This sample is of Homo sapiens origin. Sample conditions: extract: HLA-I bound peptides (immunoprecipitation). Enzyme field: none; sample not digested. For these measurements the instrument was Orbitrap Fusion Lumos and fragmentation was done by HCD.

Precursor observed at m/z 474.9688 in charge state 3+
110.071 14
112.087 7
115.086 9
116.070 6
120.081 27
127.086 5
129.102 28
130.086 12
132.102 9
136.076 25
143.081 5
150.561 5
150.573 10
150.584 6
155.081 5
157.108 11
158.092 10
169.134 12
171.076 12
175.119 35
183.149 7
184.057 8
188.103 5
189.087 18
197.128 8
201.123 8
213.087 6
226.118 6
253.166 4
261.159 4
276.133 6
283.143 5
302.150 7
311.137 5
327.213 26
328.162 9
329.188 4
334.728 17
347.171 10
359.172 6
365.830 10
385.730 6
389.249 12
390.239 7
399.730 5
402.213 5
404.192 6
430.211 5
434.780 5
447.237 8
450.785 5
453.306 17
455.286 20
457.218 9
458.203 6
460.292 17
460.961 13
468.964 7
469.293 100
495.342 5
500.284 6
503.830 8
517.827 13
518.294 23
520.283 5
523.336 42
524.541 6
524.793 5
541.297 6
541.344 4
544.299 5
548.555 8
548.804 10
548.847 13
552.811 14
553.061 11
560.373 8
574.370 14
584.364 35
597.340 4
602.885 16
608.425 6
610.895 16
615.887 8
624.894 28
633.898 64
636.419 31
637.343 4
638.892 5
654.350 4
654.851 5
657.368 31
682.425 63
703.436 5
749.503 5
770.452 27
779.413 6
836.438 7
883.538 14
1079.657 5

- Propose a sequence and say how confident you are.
  RVAPVLIREITR, probability 99%

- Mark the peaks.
  112.087 R-NH3 immonium, 120.081 b2-NH3^2+, 157.108 y1-H2O, 158.092 y1-NH3, 169.134 internal PV-CO, 175.119 y1, 197.128 internal PV, 253.166 b5-H2O^2+, 327.213 b3, 329.188 y5-NH3^2+, 385.730 y6-NH3^2+, 389.249 y3, 450.785 y7^2+, 453.306 b8^2+, 468.964 prec-H2O^3+, 469.293 prec-NH3^3+, 495.342 a5, 500.284 y4-H2O, 517.827 b9^2+, 518.294 y4, 523.336 b5, 548.847 y9^2+, 574.370 b10^2+, 584.364 y10^2+, 608.425 a6, 615.887 b11-H2O^2+, 624.894 b11^2+, 633.898 y11^2+, 636.419 b6, 657.368 y5-NH3, 749.503 b7, 770.452 y6-NH3, 883.538 y7-NH3, 1079.657 y9-NH3

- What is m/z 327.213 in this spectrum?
  m/z 327.213 = b3; the first 3 residues (RVA), charge 1+.